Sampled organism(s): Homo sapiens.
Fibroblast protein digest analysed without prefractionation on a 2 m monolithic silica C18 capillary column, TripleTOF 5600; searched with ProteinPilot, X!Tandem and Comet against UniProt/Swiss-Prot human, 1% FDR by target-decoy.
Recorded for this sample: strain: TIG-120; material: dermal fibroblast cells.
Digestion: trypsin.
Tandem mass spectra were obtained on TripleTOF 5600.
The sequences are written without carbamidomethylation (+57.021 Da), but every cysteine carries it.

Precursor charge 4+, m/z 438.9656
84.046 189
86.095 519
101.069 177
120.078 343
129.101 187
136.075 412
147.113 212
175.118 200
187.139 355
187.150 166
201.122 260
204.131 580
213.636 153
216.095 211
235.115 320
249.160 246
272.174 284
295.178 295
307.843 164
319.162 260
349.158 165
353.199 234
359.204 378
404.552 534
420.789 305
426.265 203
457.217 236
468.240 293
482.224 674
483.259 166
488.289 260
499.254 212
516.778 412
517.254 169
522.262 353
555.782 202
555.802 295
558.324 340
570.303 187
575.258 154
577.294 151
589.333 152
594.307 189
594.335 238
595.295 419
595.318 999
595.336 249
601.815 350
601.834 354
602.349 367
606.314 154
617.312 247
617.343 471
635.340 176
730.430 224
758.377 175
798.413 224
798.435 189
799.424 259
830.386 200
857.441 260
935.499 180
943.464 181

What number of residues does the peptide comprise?
14 residues long.

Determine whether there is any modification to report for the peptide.
Negative.

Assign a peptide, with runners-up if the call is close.
FTQDTQPHYIYSPR
Confidence: 99%
Other candidates: none

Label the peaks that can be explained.
y1 (175.118), y2 (272.174), y3 (359.204), y4 (522.262), y5 (635.340), y6 (798.413), y7++ (468.240), y5-H2O (617.343), imm L/I (86.095), imm Q (101.069), imm F (120.078), imm Y (136.075)

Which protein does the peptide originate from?
Cytoplasmic dynein 1 heavy chain 1 (DYNC1H1, Q14204), residues 2784 to 2797.